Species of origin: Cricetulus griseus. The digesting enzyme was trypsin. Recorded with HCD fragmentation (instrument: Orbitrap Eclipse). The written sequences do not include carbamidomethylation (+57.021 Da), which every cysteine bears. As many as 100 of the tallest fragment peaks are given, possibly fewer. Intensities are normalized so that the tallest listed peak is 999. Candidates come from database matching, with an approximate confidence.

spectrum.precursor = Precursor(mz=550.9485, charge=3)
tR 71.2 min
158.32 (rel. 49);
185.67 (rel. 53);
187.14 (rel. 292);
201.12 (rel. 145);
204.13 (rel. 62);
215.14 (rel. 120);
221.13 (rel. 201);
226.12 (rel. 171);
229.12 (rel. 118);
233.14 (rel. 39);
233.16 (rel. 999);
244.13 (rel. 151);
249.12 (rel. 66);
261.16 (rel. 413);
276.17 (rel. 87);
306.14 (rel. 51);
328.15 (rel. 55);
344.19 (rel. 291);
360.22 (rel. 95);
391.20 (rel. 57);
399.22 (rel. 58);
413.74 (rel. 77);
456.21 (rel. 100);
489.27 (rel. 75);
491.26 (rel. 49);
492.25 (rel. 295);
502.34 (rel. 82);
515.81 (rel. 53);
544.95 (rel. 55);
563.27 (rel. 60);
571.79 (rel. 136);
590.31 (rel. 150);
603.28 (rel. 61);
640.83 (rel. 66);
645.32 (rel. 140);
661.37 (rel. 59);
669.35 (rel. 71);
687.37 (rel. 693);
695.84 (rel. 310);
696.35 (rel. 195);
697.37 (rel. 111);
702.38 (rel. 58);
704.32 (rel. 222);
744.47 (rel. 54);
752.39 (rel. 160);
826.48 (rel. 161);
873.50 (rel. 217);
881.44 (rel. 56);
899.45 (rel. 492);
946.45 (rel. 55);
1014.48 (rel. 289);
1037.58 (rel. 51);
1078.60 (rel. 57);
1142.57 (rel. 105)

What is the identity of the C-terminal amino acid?
It is lysine (K).

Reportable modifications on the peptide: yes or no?
No, none.

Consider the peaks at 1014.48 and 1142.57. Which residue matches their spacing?
Delta = 128.09; match: lysine (K) (residue mass 128.09).

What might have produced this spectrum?
1) FLTFKDPDPTEVNK	99%

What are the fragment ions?
internal LT-CO at 187.14, internal EV-CO at 201.12, internal LT at 215.14, internal TF-CO at 221.13, internal EV at 229.12, a2 at 233.16, y2-NH3 at 244.13, internal TF at 249.12, b2 at 261.16, internal FK at 276.17, y6++ at 344.19, y3 at 360.22, internal FKD at 391.20, internal KDPD at 456.21, y4 at 489.27, b4-H2O at 491.26, internal TFKD at 492.25, precursor-H2O+++ at 544.95, y10-NH3++ at 563.27, y10++ at 571.79, y5 at 590.31, y11++ at 645.32, y6-H2O at 669.35, y6 at 687.37, b12++ at 695.84, b6 at 752.39, y8-H2O at 881.44, y8 at 899.45, y9 at 1014.48, y10 at 1142.57

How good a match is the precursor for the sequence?
Referenced to the computed m/z of 550.9506, the error is -3.9 ppm.

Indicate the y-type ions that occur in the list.
y3, y4, y5, y6, y8, y9, y10 and y11.

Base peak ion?
The annotation at m/z 233.16 is a2, which stands for the first 2 residues (FL), charge 1+, minus CO.

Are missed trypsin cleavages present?
It contains 1, located after K5.